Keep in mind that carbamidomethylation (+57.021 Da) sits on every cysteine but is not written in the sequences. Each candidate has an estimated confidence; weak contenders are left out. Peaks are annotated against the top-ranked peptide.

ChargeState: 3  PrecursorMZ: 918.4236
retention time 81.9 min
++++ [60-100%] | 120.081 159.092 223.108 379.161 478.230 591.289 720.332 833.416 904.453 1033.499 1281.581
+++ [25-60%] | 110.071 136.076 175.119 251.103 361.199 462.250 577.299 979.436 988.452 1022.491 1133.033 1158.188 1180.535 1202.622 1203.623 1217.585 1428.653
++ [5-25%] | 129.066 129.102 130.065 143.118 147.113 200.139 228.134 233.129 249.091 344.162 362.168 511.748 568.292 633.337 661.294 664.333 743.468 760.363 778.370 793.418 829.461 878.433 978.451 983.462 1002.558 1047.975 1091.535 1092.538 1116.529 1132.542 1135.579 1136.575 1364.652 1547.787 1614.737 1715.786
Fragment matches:
y(1) +R 175.119
y(2) +W 361.199
y(3) +T 462.250
y(4) +E 591.289
y(5) +E 720.332
y(6) +L 833.416
y(7) +A 904.453
y(8) +E 1033.499
y(9) +M(+15.99) 1180.535
y(10) +T 1281.581
y(11) +F 1428.653
y(12) +W 1614.737
y(13) +T 1715.786
y(15)^2 +PY 988.452
b(2) +SY 251.103
b(3) +Q 379.161
b(4) +V 478.230
b(5) +V 577.299
b(6) +S 664.333
b(7) +N 778.370
y(9)-64 1116.529
y(10)-64 1217.585
y(11)-64 1364.652
y(15)-18^2 979.436
b(7)-18 760.363
a(2) 223.108
internal QV-28 200.139
internal QV 228.134
internal TM(+15.99) 249.091
imm. F 120.081
imm. Y 136.076
imm. W 159.092
Shortlist:
#1 SYQVVSNPYTWFTM(+15.99)EALEETWR 0.99
PTMs: oxidation on M14; Formula: C126H177N29O39S; Error: +0.4 ppm; Share of listed intensity explained: 69%; Bond coverage: 19 of 21; Observed mass: 2752.249 Da

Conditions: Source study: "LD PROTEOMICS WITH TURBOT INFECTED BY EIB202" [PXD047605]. This one is from Scophthalmus maximus. Experimental condition: material: liver lipid droplets; time: 48 hours post-injection; treatment: PBS injection (control). Proteolysis: trypsin. The instrument was Q Exactive HF, and the fragmentation method was HCD.